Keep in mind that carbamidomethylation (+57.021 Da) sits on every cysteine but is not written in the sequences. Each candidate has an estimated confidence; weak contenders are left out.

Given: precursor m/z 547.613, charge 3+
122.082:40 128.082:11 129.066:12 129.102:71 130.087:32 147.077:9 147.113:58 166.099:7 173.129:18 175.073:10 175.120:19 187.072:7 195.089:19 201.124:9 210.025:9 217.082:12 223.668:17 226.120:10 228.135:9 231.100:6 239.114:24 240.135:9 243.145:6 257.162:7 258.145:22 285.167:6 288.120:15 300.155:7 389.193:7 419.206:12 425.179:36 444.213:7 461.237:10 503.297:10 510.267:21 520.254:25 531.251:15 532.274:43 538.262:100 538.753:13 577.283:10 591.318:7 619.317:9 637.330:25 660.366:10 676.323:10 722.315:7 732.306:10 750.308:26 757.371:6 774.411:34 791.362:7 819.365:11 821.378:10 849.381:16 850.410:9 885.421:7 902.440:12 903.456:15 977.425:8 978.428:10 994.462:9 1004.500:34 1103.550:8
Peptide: HTDAIVTENKANAEK
ID confidence: 0.99
Intensity explained: 60%; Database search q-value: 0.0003; Protein match: Gamma-glutamyl phosphate reductase (PRO2, P54885); Location: 356-370; Organism: Saccharomyces cerevisiae
Annotation: 147.11 (y(1)), 461.24 (y(4)), 532.27 (y(5)), 660.37 (y(6)), 774.41 (y(7)), 903.46 (y(8)), 1004.50 (y(9)), 239.11 (b(2)), 425.18 (b(4)), 538.26 (b(5)), 637.33 (b(6)), 129.10 (y(1)-H2O), 130.09 (y(1)-NH3), 258.15 (y(2)-H2O), 444.21 (y(4)-NH3), 520.25 (b(5)-H2O), 619.32 (b(6)-H2O), 510.27 (a(5)), 173.13 (int. VT-CO), 187.07 (int. DA), 201.12 (int. VT), 217.08 (int. TD), 231.10 (int. TE), 243.15 (int. NK), 288.12 (int. TDA), 300.16 (int. DAI)

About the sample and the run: Organisms in this study: Chlamydomonas reinhardtii and Saccharomyces cerevisiae. Conditions of this sample: material: cell lysate; medium: full medium with 2% glucose; extract: GFP-Trap co-immunoprecipitation, on-bead tryptic digest. Proteins were cut into peptides with trypsin. Acquisition was done on Q Exactive HF. Charge deconvolution was applied to those fragments whose charge was readable.